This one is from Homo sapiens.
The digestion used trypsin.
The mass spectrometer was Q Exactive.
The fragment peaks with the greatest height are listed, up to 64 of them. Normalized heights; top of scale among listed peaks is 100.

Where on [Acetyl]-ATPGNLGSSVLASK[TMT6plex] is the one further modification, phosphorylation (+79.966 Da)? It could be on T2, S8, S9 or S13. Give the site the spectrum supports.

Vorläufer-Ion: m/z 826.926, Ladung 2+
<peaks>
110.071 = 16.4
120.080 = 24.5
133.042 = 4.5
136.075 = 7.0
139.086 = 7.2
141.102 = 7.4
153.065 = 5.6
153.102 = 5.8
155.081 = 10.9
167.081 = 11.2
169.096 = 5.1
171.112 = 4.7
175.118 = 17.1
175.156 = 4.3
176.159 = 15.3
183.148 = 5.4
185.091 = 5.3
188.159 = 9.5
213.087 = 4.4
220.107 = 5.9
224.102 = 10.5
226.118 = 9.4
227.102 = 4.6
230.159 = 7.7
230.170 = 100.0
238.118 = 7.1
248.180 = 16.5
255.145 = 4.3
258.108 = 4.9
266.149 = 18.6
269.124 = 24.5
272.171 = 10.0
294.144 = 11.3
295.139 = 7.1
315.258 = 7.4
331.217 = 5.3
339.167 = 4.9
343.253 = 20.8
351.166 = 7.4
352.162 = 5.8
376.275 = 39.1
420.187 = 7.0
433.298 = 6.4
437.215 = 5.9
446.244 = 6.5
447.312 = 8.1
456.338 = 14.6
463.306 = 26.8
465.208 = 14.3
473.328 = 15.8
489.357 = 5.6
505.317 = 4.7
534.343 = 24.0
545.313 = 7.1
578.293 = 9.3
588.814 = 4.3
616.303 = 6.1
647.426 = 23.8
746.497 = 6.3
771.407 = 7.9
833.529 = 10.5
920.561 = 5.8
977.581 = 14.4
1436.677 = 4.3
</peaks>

The modified site is T2, giving [Acetyl]-AT[Phospho]PGNLGSSVLASK[TMT6plex]. A modification at T2 accounts for y7+ at 920.561 and y8+ at 977.581, whereas one at S8 does not. Fits T2, not S9: y6+ at 833.529, y7+ at 920.561 and y8+ at 977.581. The modification must be on T2, not on S13, to fit y2+ at 463.306, y3+ at 534.343 and y4+ at 647.426.

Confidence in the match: high
Ion assignments: 376.28 y1+, 463.31 y2+, 534.34 y3+, 647.43 y4+, 746.50 y5+, 833.53 y6+, 920.56 y7+, 977.58 y8+, 294.14 b3-H3PO4+, 351.17 b4-H3PO4+, 465.21 b5-H3PO4+, 578.29 b6-H3PO4+, 269.12 internal-PGN, 230.17 cleaved tag